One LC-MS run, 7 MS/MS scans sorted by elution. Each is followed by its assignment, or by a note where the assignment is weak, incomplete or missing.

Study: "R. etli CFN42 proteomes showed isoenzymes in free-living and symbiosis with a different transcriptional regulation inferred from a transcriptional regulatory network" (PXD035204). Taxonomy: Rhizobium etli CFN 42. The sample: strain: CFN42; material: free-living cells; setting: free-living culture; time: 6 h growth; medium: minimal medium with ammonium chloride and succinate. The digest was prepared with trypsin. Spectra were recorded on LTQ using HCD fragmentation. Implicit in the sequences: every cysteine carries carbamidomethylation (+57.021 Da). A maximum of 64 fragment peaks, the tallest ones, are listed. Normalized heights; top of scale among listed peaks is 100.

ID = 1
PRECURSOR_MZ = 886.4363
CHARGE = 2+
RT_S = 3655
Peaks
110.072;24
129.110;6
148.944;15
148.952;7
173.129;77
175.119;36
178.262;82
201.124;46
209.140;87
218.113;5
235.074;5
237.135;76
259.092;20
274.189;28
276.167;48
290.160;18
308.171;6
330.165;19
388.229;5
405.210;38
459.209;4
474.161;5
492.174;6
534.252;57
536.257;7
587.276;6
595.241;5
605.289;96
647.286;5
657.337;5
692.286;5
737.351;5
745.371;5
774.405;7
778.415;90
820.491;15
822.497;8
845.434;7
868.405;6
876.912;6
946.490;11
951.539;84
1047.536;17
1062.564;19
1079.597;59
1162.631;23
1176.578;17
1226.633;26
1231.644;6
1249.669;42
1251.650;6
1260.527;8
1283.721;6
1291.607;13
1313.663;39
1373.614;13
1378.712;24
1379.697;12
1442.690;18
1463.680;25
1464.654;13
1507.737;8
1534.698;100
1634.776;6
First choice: no peptide assigned

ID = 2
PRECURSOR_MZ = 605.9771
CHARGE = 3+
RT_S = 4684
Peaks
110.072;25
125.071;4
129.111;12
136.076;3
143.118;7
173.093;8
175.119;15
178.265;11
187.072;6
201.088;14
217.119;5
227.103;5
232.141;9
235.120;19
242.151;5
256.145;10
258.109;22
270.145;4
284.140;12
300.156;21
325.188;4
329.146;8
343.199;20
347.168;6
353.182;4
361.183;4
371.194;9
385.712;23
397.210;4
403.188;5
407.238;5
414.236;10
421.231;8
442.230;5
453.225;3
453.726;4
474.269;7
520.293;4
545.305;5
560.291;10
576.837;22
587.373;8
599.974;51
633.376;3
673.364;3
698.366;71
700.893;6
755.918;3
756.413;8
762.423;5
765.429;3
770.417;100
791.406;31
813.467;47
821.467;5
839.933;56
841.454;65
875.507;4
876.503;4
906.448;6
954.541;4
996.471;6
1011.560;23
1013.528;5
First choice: HPWPERPEEALPTTR [very likely]
Elemental formula: C81H122N24O24
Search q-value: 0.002
Annotated peaks:
110.07 immonium H
173.09 int(EA-CO)
175.12 y1
201.09 int(EA)
227.10 int(PE)
235.12 b2
256.15 int(PW-CO)
284.14 int(PW)
300.16 int(PTT)
403.19 b3-H2O
474.27 y4
560.29 y14 3+
599.97 prec-H2O 3+
698.37 y12 2+
791.41 y13 2+
839.93 y14 2+
1013.53 y9

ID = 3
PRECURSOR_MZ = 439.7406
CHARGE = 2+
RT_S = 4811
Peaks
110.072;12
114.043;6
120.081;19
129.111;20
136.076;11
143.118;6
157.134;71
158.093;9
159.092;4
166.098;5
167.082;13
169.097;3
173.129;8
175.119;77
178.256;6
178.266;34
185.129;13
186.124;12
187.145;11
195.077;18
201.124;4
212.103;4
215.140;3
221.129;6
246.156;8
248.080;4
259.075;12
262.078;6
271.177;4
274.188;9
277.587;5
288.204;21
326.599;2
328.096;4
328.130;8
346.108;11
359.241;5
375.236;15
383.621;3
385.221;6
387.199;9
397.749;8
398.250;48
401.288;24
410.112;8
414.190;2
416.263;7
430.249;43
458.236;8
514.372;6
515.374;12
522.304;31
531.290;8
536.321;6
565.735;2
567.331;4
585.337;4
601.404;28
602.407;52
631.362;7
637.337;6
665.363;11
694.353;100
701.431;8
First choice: AIYDQLR [likely]; alternatively AIGDYLAR [long shot]
Annotated peaks (first sequence):
136.08 immonium Y
157.13 a2
158.09 y1-NH3
175.12 y1
185.13 b2
271.18 y2-NH3
288.20 y2
398.25 y3-H2O
416.26 y3
531.29 y4
694.35 y5

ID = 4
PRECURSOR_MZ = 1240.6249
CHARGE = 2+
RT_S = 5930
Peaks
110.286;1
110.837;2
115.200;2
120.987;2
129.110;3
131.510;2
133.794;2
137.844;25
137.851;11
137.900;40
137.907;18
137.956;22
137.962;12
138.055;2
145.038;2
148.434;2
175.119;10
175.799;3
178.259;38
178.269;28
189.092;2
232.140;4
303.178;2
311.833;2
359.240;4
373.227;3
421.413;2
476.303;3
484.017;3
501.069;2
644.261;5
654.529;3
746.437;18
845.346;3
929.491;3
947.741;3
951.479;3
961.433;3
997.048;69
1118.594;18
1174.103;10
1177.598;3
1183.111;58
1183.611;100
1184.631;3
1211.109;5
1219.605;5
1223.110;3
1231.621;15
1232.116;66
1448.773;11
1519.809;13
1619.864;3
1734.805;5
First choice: none found

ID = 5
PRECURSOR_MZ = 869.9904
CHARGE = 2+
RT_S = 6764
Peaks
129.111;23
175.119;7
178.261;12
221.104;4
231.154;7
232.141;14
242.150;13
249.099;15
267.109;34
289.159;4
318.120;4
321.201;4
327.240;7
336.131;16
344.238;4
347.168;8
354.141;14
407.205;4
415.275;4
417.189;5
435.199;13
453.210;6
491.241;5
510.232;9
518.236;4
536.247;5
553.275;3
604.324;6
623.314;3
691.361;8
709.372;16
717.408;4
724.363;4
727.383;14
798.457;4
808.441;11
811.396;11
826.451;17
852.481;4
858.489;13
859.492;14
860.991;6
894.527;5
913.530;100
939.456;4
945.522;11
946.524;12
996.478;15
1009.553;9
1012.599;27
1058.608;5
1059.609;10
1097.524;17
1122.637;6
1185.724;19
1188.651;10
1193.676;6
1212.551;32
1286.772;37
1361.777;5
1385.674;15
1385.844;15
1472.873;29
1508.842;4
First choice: no reliable match

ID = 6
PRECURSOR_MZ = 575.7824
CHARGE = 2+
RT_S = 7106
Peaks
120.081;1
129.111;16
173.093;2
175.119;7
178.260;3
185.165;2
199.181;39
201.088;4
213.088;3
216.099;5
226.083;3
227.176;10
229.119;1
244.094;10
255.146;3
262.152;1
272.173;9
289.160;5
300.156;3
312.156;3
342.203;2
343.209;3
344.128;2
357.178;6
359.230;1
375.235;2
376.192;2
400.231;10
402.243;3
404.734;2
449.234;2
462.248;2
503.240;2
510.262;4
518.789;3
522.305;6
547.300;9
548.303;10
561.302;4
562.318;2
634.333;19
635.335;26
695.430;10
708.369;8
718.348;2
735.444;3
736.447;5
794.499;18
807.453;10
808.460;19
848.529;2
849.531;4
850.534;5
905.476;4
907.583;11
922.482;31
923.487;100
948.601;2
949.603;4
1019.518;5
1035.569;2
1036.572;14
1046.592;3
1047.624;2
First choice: MPDVFTVADR [likely]
Annotated peaks:
120.08 immonium F
175.12 y1
344.13 b3
510.26 y9 2+
561.30 y5
708.37 y6
1019.52 y9

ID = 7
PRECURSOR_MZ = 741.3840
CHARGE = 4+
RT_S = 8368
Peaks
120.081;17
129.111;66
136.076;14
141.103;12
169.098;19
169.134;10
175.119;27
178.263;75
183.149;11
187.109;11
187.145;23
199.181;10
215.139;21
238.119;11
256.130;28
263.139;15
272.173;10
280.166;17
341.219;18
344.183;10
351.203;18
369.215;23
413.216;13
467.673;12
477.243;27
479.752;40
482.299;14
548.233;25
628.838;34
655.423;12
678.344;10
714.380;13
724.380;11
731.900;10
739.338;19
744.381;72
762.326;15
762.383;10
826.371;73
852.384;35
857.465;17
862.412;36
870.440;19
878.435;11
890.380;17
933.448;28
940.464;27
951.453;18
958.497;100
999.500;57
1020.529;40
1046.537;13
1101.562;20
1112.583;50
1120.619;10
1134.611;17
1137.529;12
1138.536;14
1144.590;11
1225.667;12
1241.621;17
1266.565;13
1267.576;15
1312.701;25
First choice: no peptide assigned